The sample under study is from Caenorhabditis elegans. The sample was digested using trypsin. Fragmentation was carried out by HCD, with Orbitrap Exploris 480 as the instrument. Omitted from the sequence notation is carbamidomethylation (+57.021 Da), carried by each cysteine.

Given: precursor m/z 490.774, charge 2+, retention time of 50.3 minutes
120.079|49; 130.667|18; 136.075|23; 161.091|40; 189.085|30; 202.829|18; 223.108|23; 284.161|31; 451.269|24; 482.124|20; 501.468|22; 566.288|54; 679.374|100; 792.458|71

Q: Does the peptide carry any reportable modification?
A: The answer is no.

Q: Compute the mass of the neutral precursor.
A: By the relation M = (m/z − 1.00728) × 2, M is 979.533 Da.

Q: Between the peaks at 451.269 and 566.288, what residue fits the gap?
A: The gap comes to 115.019. The residue that fits is aspartate (D), residue mass 115.027.

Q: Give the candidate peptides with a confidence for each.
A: STLLDYIR (confidence 99%)

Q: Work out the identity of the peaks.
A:
451.27	y(3)
566.29	y(4)
679.37	y(5)
792.46	y(6)
189.09	b(2)
284.16	b(3)-H2O
161.09	a(2)
136.08	imm(Y)

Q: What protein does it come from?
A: Glycosyltransferase family 92 protein (C01G5.9, Q9TXQ7), residues 285 to 292.

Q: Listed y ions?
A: y3, y4, y5 and y6.